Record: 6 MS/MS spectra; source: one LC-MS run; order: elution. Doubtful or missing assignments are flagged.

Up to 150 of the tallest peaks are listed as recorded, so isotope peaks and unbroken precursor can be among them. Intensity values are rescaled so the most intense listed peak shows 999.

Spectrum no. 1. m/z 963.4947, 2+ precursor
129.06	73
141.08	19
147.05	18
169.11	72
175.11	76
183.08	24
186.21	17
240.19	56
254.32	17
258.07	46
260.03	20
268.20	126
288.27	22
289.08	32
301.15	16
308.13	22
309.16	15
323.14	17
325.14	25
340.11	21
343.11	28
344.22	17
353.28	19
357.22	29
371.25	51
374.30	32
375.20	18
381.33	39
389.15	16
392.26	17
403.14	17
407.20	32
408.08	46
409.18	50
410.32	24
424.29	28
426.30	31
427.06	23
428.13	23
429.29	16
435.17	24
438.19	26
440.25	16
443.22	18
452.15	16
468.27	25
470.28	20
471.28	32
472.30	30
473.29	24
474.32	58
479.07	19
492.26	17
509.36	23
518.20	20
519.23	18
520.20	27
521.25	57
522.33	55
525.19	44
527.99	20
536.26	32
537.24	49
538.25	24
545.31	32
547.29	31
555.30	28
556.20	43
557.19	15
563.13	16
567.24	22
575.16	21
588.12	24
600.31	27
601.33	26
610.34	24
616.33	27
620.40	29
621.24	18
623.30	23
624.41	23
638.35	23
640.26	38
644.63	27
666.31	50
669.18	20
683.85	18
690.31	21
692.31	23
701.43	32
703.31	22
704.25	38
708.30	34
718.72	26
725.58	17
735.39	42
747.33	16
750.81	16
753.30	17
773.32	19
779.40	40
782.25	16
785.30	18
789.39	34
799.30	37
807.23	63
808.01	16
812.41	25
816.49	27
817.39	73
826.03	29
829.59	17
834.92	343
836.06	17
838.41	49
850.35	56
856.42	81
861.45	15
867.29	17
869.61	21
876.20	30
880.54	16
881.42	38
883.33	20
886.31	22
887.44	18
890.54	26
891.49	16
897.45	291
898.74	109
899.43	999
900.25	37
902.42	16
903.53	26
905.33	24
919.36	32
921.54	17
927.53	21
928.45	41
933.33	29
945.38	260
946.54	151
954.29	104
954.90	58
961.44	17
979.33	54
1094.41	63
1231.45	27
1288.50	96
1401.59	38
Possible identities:
1. EKPAVLGHDEAAYAK(+57.02)NR [0.75]
2. anything else [0.25]
Annotation: y1 (175.11) | b2-H2O (240.19) | b2 (258.07) | y2 (289.08) | b4-H2O (408.08) | b4-NH3 (409.18) | b5 (525.19) | y4 (545.31) | a6 (610.34) | b6-H2O (620.40) | b6 (638.35) | y5-H2O (690.31) | y5 (708.30) | y6 (779.40) | y15^2+ (834.92) | y7 (850.35) | y16^2+ (899.43) | prec-H2O^2+ (954.29) | y8 (979.33) | y9 (1094.41) | y10 (1231.45) | y11 (1288.50) | y12 (1401.59)

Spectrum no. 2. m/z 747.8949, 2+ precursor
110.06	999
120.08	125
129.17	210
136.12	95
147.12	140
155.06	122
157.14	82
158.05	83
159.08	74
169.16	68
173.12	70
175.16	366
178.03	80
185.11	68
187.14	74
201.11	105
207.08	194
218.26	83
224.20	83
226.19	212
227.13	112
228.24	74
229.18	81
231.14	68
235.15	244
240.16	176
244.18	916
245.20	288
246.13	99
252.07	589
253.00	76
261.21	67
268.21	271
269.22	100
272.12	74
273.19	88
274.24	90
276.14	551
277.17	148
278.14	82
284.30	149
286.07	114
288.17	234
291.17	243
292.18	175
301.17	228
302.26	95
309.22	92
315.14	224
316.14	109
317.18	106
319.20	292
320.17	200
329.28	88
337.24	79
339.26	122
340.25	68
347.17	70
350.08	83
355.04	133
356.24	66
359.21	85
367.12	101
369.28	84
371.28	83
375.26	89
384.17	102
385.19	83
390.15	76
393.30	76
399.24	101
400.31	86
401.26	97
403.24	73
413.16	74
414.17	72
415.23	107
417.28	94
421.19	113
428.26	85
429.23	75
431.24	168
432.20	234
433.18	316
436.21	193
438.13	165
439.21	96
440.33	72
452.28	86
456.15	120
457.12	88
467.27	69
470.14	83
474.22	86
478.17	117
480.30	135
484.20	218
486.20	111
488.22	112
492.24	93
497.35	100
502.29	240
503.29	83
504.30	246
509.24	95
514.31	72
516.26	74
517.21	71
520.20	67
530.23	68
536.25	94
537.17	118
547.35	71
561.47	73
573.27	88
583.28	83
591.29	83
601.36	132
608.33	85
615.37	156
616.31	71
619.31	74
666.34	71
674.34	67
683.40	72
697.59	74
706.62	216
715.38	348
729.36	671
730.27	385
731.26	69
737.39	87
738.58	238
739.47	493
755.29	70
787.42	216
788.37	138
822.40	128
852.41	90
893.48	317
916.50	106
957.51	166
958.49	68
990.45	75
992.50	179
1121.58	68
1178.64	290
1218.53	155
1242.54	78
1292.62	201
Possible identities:
1. HNGEVAM(+15.99)PQLLLR as its M+1 isotope [0.90]
Modifications: oxidation on M7
Share of listed intensity explained: 19%
Protein's organism: Salmonella phage
Annotation: y1-H2O (157.14) | y1-NH3 (158.05) | y1 (175.16) | a2 (224.20) | b2-NH3 (235.15) | b2 (252.07) | y2 (288.17) | b3-H2O (291.17) | b3 (309.22) | y3 (401.26) | b4-NH3 (421.19) | b4 (438.13) | y4-NH3 (497.35) | a5 (509.24) | y4 (514.31) | b5-NH3 (520.20) | b5 (537.17) | b6-NH3 (591.29) | b6 (608.33) | b7-H2O (737.39) | prec-H2O^2+ (738.58) | y6 (739.47) | b7 (755.29) | b8 (852.41) | y8 (957.51) | y8 isotope (958.49) | y11 (1242.54)

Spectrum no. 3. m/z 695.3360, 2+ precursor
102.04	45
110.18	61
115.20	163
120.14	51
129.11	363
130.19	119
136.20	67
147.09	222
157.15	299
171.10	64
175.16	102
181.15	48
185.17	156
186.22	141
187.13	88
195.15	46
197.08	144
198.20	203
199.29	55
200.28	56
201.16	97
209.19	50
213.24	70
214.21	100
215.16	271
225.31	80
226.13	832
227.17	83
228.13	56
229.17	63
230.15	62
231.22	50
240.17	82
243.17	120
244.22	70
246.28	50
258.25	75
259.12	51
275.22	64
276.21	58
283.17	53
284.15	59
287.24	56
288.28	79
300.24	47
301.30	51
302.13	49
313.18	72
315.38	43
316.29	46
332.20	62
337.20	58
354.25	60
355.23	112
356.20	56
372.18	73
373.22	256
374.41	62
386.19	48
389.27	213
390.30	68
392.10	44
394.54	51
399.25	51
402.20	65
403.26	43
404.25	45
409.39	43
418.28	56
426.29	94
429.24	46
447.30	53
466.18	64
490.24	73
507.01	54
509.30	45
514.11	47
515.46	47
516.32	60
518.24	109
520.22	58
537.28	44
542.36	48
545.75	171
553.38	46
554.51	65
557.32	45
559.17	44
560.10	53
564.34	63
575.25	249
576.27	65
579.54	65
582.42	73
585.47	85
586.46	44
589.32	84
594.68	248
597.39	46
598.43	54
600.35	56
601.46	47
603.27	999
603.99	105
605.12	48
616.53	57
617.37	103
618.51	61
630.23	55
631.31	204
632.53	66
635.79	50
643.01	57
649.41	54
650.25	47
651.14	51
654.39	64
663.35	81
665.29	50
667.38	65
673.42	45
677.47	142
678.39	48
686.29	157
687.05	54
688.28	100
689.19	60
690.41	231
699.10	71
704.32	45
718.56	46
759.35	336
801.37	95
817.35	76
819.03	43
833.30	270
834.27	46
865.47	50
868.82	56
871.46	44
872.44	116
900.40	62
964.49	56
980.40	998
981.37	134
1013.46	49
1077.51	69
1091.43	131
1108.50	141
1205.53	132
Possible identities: no confident match

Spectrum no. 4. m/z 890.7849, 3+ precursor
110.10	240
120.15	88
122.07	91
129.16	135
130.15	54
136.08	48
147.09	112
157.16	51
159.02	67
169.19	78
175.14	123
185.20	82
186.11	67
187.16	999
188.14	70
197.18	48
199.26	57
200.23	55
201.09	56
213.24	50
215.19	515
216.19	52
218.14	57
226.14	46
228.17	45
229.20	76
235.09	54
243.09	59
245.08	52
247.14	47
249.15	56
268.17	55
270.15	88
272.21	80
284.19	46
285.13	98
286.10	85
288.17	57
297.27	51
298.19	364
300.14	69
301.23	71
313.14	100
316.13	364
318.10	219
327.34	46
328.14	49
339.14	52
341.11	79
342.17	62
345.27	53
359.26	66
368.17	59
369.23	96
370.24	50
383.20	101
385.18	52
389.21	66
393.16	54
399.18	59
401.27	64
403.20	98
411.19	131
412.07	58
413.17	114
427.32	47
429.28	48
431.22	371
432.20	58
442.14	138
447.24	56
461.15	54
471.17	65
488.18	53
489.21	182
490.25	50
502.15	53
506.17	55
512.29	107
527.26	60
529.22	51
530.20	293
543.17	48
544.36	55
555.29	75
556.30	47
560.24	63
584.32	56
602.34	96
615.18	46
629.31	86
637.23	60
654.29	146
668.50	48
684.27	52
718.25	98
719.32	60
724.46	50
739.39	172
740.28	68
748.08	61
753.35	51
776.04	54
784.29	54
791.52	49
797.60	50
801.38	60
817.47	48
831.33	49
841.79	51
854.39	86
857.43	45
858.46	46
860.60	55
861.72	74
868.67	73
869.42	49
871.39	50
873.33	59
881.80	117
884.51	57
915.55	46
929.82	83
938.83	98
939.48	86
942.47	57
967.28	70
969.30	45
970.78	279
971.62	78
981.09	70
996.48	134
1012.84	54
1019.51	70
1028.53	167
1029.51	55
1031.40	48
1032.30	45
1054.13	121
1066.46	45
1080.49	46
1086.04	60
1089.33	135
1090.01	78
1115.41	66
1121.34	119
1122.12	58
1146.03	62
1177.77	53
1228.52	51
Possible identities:
1. TLTIADN(+0.98)GVGM(+15.99)NRDEVIDHLGTIAK [0.90]
Modifications: deamidation on N7 and oxidation on M11
Mass error: -0.1 ppm
Share of listed intensity explained: 32%
Annotation: immonium H (110.10) | y1 (147.09) | a2 (187.16) | b2 (215.19) | y2 (218.14) | a3 (288.17) | b3-H2O (298.19) | y3-H2O (313.14) | b3 (316.13) | b4-H2O (411.19) | b4 (429.28) | y5 (489.21) | y5 isotope (490.25) | y6-H2O (584.32) | y6 (602.34) | y7 (739.39) | y7 isotope (740.28) | y8 (854.39) | b9-NH3 (869.42) | y17^2+ (942.47) | y18^2+ (970.78) | y19^2+ (1028.53) | y21^2+ (1121.34)

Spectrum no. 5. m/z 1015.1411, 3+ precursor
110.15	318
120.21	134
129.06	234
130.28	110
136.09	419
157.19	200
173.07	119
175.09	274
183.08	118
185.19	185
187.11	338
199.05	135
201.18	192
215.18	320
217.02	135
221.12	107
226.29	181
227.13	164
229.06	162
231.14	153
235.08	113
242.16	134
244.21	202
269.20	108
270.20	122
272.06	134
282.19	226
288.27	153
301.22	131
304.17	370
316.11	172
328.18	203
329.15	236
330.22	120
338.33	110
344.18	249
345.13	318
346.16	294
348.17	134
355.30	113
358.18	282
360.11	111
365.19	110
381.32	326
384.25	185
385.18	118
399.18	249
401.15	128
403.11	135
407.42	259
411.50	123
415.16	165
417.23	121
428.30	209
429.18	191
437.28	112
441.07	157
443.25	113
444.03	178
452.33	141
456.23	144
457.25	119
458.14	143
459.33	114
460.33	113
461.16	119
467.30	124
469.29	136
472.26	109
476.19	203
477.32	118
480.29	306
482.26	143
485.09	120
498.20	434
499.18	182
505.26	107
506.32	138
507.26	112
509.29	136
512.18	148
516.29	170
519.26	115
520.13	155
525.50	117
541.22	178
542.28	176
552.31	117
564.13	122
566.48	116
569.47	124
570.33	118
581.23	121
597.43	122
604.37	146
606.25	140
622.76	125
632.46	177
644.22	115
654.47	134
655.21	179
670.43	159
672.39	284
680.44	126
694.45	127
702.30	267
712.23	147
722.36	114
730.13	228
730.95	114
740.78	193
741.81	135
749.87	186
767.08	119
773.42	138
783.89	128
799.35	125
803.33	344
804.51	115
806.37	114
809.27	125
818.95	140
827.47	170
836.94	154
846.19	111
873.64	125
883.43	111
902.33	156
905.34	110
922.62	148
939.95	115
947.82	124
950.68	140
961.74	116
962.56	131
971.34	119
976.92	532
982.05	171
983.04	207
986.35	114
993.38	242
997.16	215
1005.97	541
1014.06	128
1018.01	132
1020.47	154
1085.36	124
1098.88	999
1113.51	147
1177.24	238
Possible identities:
1. TLTTVMTVPPSTDYEDDKFVTPEGDER [0.90]
Modifications: none
Mass error: -0.0 ppm
Share of listed intensity explained: 21%
Annotation: immonium Y (136.09) | y1 (175.09) | a2 (187.11) | b2 (215.18) | y2 (304.17) | b3 (316.11) | b4-H2O (399.18) | y3-H2O (401.15) | b4 (417.23) | y4-H2O (458.14) | y4 (476.19) | b5-H2O (498.20) | b5-H2O isotope (499.18) | b5 (516.29) | y6 (702.30) | y7 (803.33) | y7 isotope (804.51) | b15^2+ (818.95) | y8 (902.33) | y19^2+ (1098.88)

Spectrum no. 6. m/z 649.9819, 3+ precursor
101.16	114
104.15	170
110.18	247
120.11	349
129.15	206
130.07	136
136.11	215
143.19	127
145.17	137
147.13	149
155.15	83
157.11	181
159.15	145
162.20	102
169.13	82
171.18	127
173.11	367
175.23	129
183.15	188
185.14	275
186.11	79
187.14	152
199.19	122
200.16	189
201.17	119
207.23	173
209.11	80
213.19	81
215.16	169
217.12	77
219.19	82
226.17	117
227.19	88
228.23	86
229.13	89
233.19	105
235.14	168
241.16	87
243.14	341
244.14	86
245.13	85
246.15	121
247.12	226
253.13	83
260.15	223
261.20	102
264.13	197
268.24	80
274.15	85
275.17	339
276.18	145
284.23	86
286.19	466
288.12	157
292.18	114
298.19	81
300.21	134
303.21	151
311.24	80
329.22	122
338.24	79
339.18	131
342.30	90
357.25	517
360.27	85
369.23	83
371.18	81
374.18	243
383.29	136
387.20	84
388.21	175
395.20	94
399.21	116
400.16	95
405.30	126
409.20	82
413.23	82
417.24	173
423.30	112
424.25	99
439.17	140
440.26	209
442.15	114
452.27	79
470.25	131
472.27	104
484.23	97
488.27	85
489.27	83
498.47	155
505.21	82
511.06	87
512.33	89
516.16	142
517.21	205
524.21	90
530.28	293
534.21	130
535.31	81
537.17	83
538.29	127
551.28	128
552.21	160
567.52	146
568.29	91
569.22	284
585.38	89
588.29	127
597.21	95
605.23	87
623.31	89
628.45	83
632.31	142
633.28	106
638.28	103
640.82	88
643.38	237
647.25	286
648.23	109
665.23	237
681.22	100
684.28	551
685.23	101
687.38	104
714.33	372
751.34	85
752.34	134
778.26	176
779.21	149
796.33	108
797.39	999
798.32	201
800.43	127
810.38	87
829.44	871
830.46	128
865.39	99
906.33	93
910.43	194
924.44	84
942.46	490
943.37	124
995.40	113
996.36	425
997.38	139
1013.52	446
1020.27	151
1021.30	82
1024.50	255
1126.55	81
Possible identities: no confident match

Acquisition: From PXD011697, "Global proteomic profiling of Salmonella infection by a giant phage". Origin (species): Salmonella phage SPN3US. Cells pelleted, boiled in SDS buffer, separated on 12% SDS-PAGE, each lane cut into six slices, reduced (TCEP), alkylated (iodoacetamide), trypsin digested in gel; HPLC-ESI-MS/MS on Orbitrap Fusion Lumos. Sample conditions: material: cells; medium: M9CA medium with glucose. Proteolysis was carried out with trypsin. MS/MS acquired on Orbitrap Fusion Lumos. Fragment m/z values are accurate only to about 0.5.